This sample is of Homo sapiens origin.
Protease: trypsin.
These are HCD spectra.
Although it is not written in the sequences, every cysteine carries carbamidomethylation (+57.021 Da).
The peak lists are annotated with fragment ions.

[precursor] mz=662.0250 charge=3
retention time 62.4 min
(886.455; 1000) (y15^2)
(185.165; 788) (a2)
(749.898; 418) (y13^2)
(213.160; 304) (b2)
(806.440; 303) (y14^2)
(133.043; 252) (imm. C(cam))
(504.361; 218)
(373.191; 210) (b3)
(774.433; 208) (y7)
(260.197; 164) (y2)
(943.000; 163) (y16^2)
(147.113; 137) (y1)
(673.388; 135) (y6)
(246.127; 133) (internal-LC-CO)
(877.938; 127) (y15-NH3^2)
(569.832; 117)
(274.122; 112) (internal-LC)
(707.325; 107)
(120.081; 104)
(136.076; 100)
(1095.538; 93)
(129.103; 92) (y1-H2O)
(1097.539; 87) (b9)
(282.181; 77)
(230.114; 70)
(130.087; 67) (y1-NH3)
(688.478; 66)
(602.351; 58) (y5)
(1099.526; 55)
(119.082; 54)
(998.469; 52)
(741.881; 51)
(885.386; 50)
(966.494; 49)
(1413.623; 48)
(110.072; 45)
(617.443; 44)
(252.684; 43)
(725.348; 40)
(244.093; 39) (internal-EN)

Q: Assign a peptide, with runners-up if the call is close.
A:
- VLCLPRDENLTANEVLK (99%)

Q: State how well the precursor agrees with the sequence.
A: theoretical_mz=662.0226; error=+3.7 ppm.